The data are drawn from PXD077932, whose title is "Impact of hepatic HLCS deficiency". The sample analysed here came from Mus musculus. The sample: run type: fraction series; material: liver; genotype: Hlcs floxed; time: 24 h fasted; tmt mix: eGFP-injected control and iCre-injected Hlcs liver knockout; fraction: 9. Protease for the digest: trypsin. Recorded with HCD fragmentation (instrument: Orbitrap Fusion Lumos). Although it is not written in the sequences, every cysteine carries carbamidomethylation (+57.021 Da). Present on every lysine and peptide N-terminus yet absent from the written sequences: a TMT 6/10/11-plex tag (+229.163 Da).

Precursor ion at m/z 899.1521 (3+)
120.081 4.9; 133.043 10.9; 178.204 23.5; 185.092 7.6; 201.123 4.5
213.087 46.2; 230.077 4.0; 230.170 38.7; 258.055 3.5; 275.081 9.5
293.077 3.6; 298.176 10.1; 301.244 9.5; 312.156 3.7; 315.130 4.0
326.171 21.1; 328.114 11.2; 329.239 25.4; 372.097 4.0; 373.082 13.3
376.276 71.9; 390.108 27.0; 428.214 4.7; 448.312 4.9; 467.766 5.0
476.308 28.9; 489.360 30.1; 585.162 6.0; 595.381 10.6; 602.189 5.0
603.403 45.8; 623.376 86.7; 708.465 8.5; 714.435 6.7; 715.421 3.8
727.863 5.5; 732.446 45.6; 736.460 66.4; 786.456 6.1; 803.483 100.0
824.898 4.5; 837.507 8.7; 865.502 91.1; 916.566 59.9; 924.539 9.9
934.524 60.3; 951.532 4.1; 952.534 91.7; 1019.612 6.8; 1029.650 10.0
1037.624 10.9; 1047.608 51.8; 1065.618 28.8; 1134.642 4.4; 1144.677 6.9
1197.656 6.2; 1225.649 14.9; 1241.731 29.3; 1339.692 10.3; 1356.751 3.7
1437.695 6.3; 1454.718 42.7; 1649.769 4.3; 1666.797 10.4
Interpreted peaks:
- 376.28: y1+
- 489.36: y2+
- 603.40: y3+
- 732.45: y4+
- 803.48: y5+
- 916.57: y6+
- 1029.65: y7+
- 1144.68: y8+
- 1241.73: y9+
- 1356.75: y10+
- 329.24: b1+
- 476.31: b2+
- 623.38: b3+
- 736.46: b4+
- 865.50: b5+
- 952.53: b6+
- 1065.62: b7+
- 1225.65: b8+
- 1339.69: b9+
- 1454.72: b10+
- 1666.80: b12+
- 714.44: y4-H2O+
- 715.42: y4-NH3+
- 786.46: y5-NH3+
- 934.52: b6-H2O+
- 1047.61: b7-H2O+
- 1437.70: b10-NH3+
- 1649.77: b12-NH3+
- 301.24: a1+
- 448.31: a2+
- 595.38: a3+
- 708.47: a4+
- 837.51: a5+
- 924.54: a6+
- 1037.62: a7+
- 1197.66: a8+
- 185.09: DP-CO internal
- 201.12: SI internal
- 213.09: DP internal
- 230.08: ND internal
- 275.08: CN internal
- 315.13: AEN internal
- 326.17: PDI internal
- 328.11: DPD internal
- 390.11: CND internal
- 428.21: IAEN internal
- 120.08: Imm-F
- 133.04: Imm-C(cam)
- 230.17: cleaved tag
Leading candidate: VFFIESICNDPDIIAENIK [confident, 99%]
Modified residues: only the fixed ones
Monoisotopic mass: 2694.4344 Da
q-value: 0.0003
Protein match: 6-phosphofructo-2-kinase/fructose-2,6-bisphosphatase 1 (Pfkfb1, P70266)
Position in protein: 154-172
Precursor neutral mass: 2694.434 Da
Order not shown by the fragments: none